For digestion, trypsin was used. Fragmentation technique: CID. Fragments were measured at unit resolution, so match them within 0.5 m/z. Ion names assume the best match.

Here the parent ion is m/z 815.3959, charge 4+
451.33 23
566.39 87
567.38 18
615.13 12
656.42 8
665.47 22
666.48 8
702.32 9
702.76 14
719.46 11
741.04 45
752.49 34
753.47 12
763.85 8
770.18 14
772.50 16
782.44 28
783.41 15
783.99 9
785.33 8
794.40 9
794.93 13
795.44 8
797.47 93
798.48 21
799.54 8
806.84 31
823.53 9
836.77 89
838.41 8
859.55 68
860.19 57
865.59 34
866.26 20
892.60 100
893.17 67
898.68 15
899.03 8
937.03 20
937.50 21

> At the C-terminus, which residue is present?
K = lysine.

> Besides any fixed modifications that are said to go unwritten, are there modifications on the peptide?
Yes, it is modified: a TMTpro tag on the N-terminus, oxidation on M5, carbamidomethylation on C12, oxidation on M14 and a TMTpro tag on K24.

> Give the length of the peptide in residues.
24 residues.

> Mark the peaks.
451.33  y1
566.39  y2
567.38  y2 iso1
665.47  y3
666.48  y3 iso1
741.04  b17^3
752.49  y4
753.47  y4 iso1
782.44  y11^2
823.53  y5
836.77  b20^3
865.59  b21^3
898.68  b22^3
937.03  b23^3

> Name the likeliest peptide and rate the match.
1) [+304.2071]-GIPVM[+15.9949]GHSEGIC[+57.0215]HM[+15.9949]YVDSEASVDK[+304.2071], 0.98

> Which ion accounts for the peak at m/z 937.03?
m/z 937.03 is identified as b23^3, representing the first 23 residues (GIPVMGHSEGICHMYVDSEASVD), charge 3+.

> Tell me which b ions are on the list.
b17, b20, b21, b22 and b23.

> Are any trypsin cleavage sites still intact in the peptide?
Zero missed sites.

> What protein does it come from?
Delta-1-pyrroline-5-carboxylate synthase (ALDH18A1, P54886), residues 573 to 596.